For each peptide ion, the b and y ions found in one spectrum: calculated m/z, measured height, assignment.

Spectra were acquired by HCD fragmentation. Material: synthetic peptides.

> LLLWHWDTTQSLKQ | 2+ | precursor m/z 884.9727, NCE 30
147.076 247 y(1)
227.175 965 b(2)
275.171 999 y(2)
340.259 431 b(3)
388.255 133 y(3)
475.287 200 y(4)
526.339 150 b(4)
583.803 14 b(9) 2+
603.346 66 y(5)
622.307 310 y(10) 2+
647.833 38 b(10) 2+
663.398 371 b(5)
691.349 86 b(11) 2+
704.394 73 y(6)
715.347 182 y(11) 2+
771.889 147 y(12) 2+
805.441 161 y(7)
828.431 28 y(13) 2+
849.477 192 b(6)
920.468 211 y(8)
964.504 160 b(7)
1065.552 102 b(8)
1106.548 413 y(9)
1166.599 90 b(9)
1243.607 387 y(10)
1294.658 117 b(10)
1381.690 183 b(11)
1429.686 106 y(11)
1494.774 102 b(12)
1542.770 39 y(12)

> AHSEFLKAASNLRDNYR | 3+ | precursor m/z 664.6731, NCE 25
175.119 22 y(1)
209.103 553 b(2)
296.135 69 b(3)
338.182 7 y(2)
425.178 42 b(4)
452.225 50 y(3)
519.260 9 y(8) 2+
554.778 29 y(9) 2+
572.246 24 b(5)
590.297 83 y(10) 2+
635.333 70 b(12) 2+
654.344 140 y(11) 2+
685.330 34 b(6)
710.886 112 y(12) 2+
713.383 6 b(13) 2+
770.897 34 b(14) 2+
784.421 138 y(13) 2+
813.425 9 b(7)
848.942 192 y(14) 2+
884.462 35 b(8)
892.458 999 y(15) 2+
909.450 8 b(16) 2+
960.987 8 y(16) 2+

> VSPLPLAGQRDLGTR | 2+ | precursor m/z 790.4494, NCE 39
175.119 503 y(1)
187.108 102 b(2)
276.167 24 y(2)
284.160 79 b(3)
333.188 85 y(3)
397.245 35 b(4)
446.272 999 y(4)
451.744 31 y(8) 2+
487.262 36 y(9) 2+
494.297 15 b(5)
561.299 124 y(5)
592.331 309 y(11) 2+
648.873 41 y(12) 2+
697.399 236 y(13) 2+
717.400 17 y(6)
740.915 116 y(14) 2+
902.480 17 y(8)
973.517 30 y(9)
1019.600 16 b(10)
1086.601 26 y(10)
1134.627 205 b(11)
1183.654 119 y(11)

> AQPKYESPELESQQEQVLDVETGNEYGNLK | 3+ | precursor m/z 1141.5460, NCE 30
147.113 156 y(1)
200.103 688 b(2)
260.197 202 y(2)
297.156 74 b(3)
374.240 187 y(3)
431.261 867 y(4)
515.746 75 b(9) 2+
588.314 254 b(5)
594.325 835 y(5)
636.809 75 b(11) 2+
717.357 342 b(6)
723.367 407 y(6)
744.354 91 b(13) 2+
804.389 429 b(7)
808.384 125 b(14) 2+
837.410 477 y(7)
872.905 213 b(15) 2+
894.432 732 y(8)
986.468 82 b(17) 2+
995.479 982 y(9)
1030.484 266 b(9)
1032.498 117 y(18) 2+
1124.522 999 y(10)
1143.568 333 b(10)
1223.590 641 y(11)
1272.611 307 b(11)
1338.617 808 y(12)
1359.643 145 b(12)
1451.701 999 y(13)
1487.701 201 b(13)
1550.770 307 y(14)

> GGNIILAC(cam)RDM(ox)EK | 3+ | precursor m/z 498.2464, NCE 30
115.050 94 b(2)
147.113 52 y(1)
229.093 314 b(3)
276.155 14 y(2)
342.177 83 b(4)
423.191 46 y(3)
427.678 39 y(6) 2+
455.261 18 b(5)
463.197 207 y(7) 2+
519.739 848 y(8) 2+
535.774 6 b(10) 2+
576.281 999 y(9) 2+
632.823 238 y(10) 2+
689.844 92 y(11) 2+
694.319 15 y(5)
854.349 37 y(6)
925.387 138 y(7)
1038.471 71 y(8)
1151.555 6 y(9)

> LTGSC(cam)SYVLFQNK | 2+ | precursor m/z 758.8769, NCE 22
147.113 93 y(1)
215.139 544 b(2)
261.156 337 y(2)
272.160 28 b(3)
359.193 179 b(4)
389.214 529 y(3)
519.223 132 b(5)
536.283 969 y(4)
579.784 80 y(9) 2+
606.255 64 b(6)
623.300 69 y(10) 2+
649.367 999 y(5)
651.811 330 y(11) 2+
702.335 689 y(12) 2+
748.435 609 y(6)
769.319 163 b(7)
868.387 368 b(8)
911.499 351 y(7)
981.471 316 b(9)
998.531 535 y(8)
1128.539 148 b(10)
1158.561 376 y(9)
1245.593 144 y(10)
1256.598 92 b(11)
1302.615 839 y(11)
1370.641 22 b(12)
1403.662 93 y(12)